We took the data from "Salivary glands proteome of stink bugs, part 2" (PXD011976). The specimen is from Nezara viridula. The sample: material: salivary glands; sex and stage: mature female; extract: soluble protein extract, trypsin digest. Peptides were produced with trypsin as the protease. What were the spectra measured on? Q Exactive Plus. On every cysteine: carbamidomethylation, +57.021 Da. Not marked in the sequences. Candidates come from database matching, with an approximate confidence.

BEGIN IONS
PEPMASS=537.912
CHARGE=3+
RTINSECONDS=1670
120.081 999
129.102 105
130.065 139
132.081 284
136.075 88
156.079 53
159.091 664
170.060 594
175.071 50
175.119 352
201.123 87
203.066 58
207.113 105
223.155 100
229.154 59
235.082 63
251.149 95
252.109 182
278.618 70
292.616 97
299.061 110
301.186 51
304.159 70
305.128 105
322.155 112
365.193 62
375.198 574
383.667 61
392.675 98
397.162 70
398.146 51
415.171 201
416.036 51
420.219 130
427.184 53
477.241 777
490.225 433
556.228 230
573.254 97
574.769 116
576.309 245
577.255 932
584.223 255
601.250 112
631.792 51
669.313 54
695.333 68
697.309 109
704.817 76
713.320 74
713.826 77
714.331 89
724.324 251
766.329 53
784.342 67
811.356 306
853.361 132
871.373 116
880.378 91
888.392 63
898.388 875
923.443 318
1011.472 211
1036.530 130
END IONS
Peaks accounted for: imm. F at 120.081, y5 at 577.255, y8 at 898.388, imm. W at 159.091, y3 at 375.198, y4 at 490.225, y1 at 175.119, y7 at 811.356, b4-NH3 at 584.223, y6 at 724.324, y9 at 1011.472, internal-YNH at 415.171, internal-NH at 252.109, b7-NH3 at 871.373, y10++ at 574.769, a2 at 322.155, b4 at 601.250, b5-NH3 at 697.309, internal-HI-CO at 223.155, b6-NH3++ at 392.675, b4-NH3++ at 292.616, a4 at 573.254, internal-HI at 251.149, y8-H2O at 880.378, b5 at 714.331, imm. Y at 136.075, internal-IS at 201.123, y12++ 13C at 713.826, y12++ at 713.320, y2 at 304.159, b6-NH3 at 784.342, b7 at 888.392, internal-NHI at 365.193, internal-SD at 203.066, y11++ at 631.792, internal-SS at 175.071
Best candidate: WYNHISSFSDAER
Confidence in the match: high
Next best: none
Share of listed intensity explained: 66%
Cleavages seen: 12 of 12
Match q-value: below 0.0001
From protein: Elongation factor 1-beta (NEZAVI_LOCUS13767, A0A9P0HPP7)
Protein positions: 55-67
Precursor neutral mass: 1610.714 Da
Order not shown by the fragments: none